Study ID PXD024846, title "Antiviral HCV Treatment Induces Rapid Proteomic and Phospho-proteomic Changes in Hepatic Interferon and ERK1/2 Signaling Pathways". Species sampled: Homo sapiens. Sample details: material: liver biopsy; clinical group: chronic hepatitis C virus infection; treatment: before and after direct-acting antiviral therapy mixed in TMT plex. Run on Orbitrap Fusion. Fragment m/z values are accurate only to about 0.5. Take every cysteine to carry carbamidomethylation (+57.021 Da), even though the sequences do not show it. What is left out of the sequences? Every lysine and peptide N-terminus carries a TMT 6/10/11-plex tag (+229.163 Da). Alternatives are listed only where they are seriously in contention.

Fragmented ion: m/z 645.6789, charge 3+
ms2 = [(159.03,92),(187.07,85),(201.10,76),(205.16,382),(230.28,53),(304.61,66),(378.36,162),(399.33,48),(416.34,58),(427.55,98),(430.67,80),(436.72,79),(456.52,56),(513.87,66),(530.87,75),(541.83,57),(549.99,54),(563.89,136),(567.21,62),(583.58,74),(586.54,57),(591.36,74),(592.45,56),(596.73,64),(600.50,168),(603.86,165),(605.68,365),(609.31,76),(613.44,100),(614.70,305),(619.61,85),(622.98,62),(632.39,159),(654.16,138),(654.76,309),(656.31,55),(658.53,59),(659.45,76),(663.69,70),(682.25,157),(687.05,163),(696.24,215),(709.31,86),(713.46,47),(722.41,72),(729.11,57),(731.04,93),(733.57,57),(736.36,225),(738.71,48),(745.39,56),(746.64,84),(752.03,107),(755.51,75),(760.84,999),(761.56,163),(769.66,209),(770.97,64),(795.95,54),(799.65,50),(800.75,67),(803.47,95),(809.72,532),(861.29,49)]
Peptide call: KVS[Phospho]GVGGTTYEISV [90%]; KVSGVGGT[Phospho]TYEISV [5%]
The site of the modification is ambiguous.
PTMs: phosphorylation on S3 | Elemental formula: C77[13C]8H142N17[15N]2O29P | Calculated monoisotopic mass: 1934.0168 Da | Explained intensity: 47% | Backbone bonds with an ion: 3 of 13 | Precursor neutral mass: 1934.015 Da | Residues whose order the peaks leave open: K1-S3, G4-E11, S13-V14
Peak annotations (top candidate):
y2: 205.16
b3^2: 427.55
b11^2: 809.72
y2-18: 187.07
b3-98: 755.51
b3-98^2: 378.36
b5-98^2: 456.52
b8-98^2: 563.89
b8-18^2: 603.86
b9-98^2: 614.70
b10-98^2: 696.24
b11-98^2: 760.84
a2: 658.53
b9-18^2 or b9-17^2: 654.76
b10-17^2 or b10-18^2: 736.36